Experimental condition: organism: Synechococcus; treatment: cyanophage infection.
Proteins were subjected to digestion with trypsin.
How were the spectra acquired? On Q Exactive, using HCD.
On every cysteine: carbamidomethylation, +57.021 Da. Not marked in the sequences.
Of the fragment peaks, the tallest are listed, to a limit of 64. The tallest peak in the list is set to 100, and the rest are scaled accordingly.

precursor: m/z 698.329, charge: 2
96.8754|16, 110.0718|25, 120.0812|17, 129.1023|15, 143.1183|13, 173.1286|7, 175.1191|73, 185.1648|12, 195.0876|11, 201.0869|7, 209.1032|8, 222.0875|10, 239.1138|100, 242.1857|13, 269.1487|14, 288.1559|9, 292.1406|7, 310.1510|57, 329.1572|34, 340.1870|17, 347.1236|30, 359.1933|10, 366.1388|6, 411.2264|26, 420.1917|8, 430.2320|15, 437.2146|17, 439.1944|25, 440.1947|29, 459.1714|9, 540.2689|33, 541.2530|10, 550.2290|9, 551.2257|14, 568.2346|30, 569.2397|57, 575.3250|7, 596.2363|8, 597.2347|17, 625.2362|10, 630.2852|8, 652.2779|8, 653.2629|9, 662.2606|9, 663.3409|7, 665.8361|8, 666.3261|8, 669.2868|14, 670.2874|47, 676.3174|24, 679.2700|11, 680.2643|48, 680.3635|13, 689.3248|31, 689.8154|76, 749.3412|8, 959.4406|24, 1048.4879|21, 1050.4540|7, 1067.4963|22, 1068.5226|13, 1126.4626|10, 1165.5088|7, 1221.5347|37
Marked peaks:
| m/z | ion |
|---|---|
| 175.1191 | y1 +R |
| 437.2146 | y3 +FD |
| 1067.4963 | y9 |
| 329.1572 | b3 +RGD |
| 630.2852 | b6 +TAE |
| 959.4406 | b9 +TVE |
| 1221.5347 | b11 +FD |
| 420.1917 | y3-NH3 |
| 749.3412 | y6-NH3 |
| 1165.5088 | y10-NH3 |
| 689.3248 | p-H2O++ |
| 689.8154 | p-NH3++ |
| 120.0812 | F immonium |
Rank 1: RGDTAETVEFDR
Confidence: 0.90
Next best: none found
Formula: C57H90N18O23
Bond coverage: 4 of 11
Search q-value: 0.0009
Residues the ladder does not order: R1-D3, T4-E6, T7-E9, F10-D11